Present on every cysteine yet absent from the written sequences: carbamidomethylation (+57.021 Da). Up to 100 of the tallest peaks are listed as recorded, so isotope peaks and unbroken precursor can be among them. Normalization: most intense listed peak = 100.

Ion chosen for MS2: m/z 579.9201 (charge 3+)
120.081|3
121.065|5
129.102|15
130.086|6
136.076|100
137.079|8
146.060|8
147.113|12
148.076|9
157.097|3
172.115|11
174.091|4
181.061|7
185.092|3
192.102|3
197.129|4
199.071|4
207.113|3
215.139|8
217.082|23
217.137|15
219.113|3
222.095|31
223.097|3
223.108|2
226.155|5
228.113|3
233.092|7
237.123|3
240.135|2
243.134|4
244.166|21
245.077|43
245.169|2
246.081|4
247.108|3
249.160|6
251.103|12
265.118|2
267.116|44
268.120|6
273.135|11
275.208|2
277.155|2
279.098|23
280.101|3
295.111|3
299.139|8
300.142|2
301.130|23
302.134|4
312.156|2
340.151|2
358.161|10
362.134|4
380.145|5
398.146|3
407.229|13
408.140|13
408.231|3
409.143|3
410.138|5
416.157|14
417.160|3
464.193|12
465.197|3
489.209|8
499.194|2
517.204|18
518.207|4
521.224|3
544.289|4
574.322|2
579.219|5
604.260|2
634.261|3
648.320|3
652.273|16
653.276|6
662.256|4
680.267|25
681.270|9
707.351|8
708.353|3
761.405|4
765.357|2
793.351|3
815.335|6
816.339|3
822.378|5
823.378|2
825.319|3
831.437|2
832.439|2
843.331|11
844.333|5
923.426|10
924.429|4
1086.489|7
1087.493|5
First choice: MYDELYTDYHYPK
P(correct): 99%
Other candidates: none
Chemical formula: C81H108N16O25S
Intensity explained: 48%
Bond coverage: 10 of 12
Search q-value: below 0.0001
Order not shown by the fragments: M1-Y2, E4-L5
Ions assigned:
136.076 immonium Y
267.116 a2
244.166 y2
517.204 TDYH internal
129.102 y1-H2O
416.157 DYH internal
408.140 YDE internal
407.229 y3
464.193 YHY internal
147.113 y1
358.161 DEL internal
923.426 y7
137.079 immonium Y 13C
707.351 y5
1086.489 y8
268.120 a2 13C
130.086 y1-NH3
815.335 b6
410.138 b3
579.219 DYHY internal
822.378 y6
380.145 YTD internal
226.155 y2-H2O
1087.493 y8 13C
544.289 y4
924.429 y7 13C
518.207 TDYH internal 13C
362.134 YTD-H2O internal
465.197 YHY internal 13C
521.224 YDEL internal
295.111 b2
634.261 b5-H2O
816.339 b6 13C
409.143 YDE internal 13C
417.160 DYH internal 13C
708.353 y5 13C
408.231 y3 13C
245.169 y2 13C
823.378 y6 13C
340.151 DEL-H2O internal

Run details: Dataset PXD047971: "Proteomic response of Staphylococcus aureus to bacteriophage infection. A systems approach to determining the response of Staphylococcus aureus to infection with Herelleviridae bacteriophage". The specimen is from Staphylococcus aureus. Enzyme: trypsin. Run on Q Exactive HF.